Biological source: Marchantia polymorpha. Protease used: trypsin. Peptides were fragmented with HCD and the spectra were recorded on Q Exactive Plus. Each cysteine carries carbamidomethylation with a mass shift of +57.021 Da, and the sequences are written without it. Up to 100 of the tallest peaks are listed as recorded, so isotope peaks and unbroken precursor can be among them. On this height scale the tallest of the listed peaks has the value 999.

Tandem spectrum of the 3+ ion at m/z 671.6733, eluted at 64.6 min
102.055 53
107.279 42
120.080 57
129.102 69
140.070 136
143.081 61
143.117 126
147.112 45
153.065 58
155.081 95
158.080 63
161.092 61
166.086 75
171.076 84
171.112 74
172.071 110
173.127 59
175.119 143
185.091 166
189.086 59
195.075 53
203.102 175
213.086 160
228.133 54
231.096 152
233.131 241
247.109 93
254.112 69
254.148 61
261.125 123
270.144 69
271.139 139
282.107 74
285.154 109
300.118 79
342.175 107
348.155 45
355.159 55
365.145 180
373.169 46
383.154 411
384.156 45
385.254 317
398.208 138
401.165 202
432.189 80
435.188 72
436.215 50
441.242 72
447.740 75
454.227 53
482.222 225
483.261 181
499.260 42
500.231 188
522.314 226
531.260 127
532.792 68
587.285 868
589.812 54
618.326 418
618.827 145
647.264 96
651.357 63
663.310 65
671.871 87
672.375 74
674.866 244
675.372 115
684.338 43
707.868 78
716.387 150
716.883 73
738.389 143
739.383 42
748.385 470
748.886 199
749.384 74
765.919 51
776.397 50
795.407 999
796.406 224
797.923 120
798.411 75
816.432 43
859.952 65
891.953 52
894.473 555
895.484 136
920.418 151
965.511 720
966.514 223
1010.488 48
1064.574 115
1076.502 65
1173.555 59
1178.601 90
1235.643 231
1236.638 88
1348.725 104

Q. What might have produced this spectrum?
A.
- ETSTVM(ox)IGNVAVGSEHPIR: 0.99

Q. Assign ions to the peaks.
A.
175.119,y1+ +R
385.254,y3+ +PI
522.314,y4+ +H
651.357,y5+ +E
738.389,y6+ +S
795.407,y7+ +G
398.208,y7++
894.473,y8+ +V
447.740,y8++
965.511,y9+ +A
483.261,y9++
1064.574,y10+ +V
532.792,y10++
589.812,y11++ +N
1235.643,y12+ +G
618.326,y12++
1348.725,y13+ +I
674.866,y13++
748.385,y14++ +M(ox)
797.923,y15++ +V
891.953,y17++ +ST
231.096,b2+ +ET
716.387,y14-CH4SO++
765.919,y15-CH4SO++
213.086,b2-H2O+
300.118,b3-H2O+
401.165,b4-H2O+
500.231,b5-H2O+
647.264,b6-H2O+
102.055,a1+
203.102,a2+
143.117,IG-CO internal
161.092,TS-CO internal
171.076,TS-H2O internal
171.112,IG internal
172.071,GN internal
189.086,TS internal
228.133,AVG internal
233.131,M(ox)I-CO internal
247.109,VM(ox) internal
261.125,M(ox)I internal
271.139,GNV internal
285.154,IGN internal
342.175,GNVA internal
348.155,TVM(ox) internal
373.169,VGSE internal
432.189,M(ox)IGN internal
435.188,STVM(ox) internal
618.827,y12++ M+1
675.372,y13++ M+1
716.883,y14-CH4SO++ M+1
748.886,y14++ M+1
749.384,y14++ M+2
796.406,y7+ M+1
895.484,y8+ M+1
966.514,y9+ M+1
1236.638,y12+ M+1

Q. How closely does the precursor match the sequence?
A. Referenced to the computed m/z of 671.6738, the error is -0.8 ppm.

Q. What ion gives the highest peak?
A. You are looking at y7+ at m/z 795.407, which corresponds to the last 7 residues (GSEHPIR), charge 1+.

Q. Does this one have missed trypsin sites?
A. It has none.

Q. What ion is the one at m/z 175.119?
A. The peak at m/z 175.119 is the ion y1+, which here means the last residue (R), charge 1+.